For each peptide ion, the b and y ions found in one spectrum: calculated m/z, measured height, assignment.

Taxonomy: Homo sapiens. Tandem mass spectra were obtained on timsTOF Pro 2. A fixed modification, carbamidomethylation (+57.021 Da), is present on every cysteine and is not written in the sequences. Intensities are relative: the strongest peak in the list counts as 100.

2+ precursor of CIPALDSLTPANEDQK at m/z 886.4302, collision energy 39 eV
801.374  100% = y7
757.355  65% = b7
274.122  54% = b2
275.171  47% = y2
1330.649  46% = y12
902.421  45% = y8
555.296  44% = b5
633.284  43% = y5
1498.738  37% = y14
390.198  36% = y3
870.439  34% = b8
971.487  33% = b9
1217.564  33% = y11
371.175  20% = b3
1015.505  18% = y9
670.323  17% = b6
519.241  17% = y4
1102.537  17% = y10
442.212  10% = b4
1139.577  8% = b11

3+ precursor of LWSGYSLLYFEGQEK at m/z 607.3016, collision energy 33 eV
461.235  100% = y4
900.410  62% = y7
590.278  57% = y5
737.346  57% = y6
1013.494  25% = y8
807.404  22% = b7
276.155  21% = y2
694.320  12% = b6

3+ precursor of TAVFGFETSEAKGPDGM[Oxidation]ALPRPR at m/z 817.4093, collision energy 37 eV
752.361  100% = b7
272.160  76% = b3
1016.499  71% = y19++
799.409  68% = y15++
1175.086  60% = y22++
1268.616  53% = b12
1090.034  51% = y20++
691.372  45% = y13++
1090.028  45% = b21++
525.326  44% = y4
591.806  41% = y11++
476.250  37% = b5
914.455  37% = y17++
419.229  29% = b4
856.482  27% = y7
638.410  25% = y5
987.989  25% = y18++
457.255  24% = y8++
849.933  23% = y16++
1139.568  22% = y21++
655.854  21% = y12++
1138.554  20% = b22++
913.504  19% = y8
1182.605  18% = y11
623.319  10% = b6
755.893  10% = y14++

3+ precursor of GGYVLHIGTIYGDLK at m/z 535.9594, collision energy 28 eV
432.245  100% = y4
558.806  57% = y10++
627.325  39% = b6
866.462  38% = y8
979.546  35% = y9
708.393  31% = y6
260.197  26% = y2
664.882  26% = y12++
506.285  25% = b10++
746.414  25% = y13++
898.478  25% = b9
615.348  24% = y11++
797.430  22% = b8
1011.562  20% = b10
1346.674  20% = b13
595.309  14% = y5
278.114  13% = b3
740.409  11% = b7
809.440  10% = y7

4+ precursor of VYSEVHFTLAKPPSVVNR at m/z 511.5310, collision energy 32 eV
671.383  100% = y6
487.299  66% = y4
336.195  63% = y6++
847.473  59% = y15++
384.722  54% = y7++
967.568  43% = y9
896.531  30% = y8
574.331  24% = y5
1181.700  16% = y11
768.436  14% = y7